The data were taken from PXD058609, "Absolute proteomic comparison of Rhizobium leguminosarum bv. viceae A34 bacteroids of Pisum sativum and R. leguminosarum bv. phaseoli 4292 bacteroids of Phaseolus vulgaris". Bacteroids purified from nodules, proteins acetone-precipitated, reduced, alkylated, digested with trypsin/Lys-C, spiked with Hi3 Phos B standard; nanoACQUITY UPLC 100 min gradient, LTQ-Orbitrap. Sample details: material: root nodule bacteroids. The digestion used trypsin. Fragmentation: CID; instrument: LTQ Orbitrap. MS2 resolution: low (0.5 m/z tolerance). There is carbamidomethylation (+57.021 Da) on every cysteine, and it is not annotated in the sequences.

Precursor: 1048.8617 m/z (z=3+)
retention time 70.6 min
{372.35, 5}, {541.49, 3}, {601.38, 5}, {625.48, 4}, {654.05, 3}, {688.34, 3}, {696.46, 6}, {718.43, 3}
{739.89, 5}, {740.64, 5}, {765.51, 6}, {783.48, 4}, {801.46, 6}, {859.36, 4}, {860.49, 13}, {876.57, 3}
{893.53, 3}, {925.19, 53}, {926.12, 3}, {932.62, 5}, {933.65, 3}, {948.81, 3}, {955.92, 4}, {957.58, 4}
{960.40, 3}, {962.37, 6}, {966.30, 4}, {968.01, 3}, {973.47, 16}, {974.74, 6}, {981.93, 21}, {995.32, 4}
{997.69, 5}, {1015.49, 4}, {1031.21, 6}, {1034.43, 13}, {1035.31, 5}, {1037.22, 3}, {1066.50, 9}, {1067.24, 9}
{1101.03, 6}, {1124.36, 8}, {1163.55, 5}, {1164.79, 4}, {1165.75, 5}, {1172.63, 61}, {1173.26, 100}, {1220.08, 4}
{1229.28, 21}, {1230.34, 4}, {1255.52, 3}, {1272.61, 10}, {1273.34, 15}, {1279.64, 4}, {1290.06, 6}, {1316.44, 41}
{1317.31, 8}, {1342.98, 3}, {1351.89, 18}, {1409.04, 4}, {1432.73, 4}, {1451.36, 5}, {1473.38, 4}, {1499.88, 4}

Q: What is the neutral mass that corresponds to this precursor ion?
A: Evaluating 3 × (m/z − 1.00728) gives 3143.563 Da.

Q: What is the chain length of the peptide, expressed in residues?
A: Residues: 28.

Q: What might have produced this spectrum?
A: AEELASSLPDAVIPQQFENPDNPEIHRK
Match probability: 99%

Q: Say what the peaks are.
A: y7 (893.53); y15²⁺ (925.19); y16²⁺ (981.93); y17²⁺ (1031.21); y19²⁺ (1124.36); y20²⁺ (1172.63); y21²⁺ (1229.28); y22²⁺ (1272.61); y23²⁺ (1316.44); y24²⁺ (1351.89); b6 (601.38); b7 (688.34); b8 (801.46); b27²⁺ (1499.88); b8-H2O (783.48); y18²⁺ or b11-H2O (1066.50)

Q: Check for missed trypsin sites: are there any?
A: 1 left uncut: after R27.

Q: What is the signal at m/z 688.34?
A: That's b7 at m/z 688.34, in other words the first 7 residues (AEELASS), charge 1+.

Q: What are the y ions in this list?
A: y7, y15, y16, y17, y19, y20, y21, y22, y23 and y24.

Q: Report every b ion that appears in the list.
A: b6, b7, b8 and b27.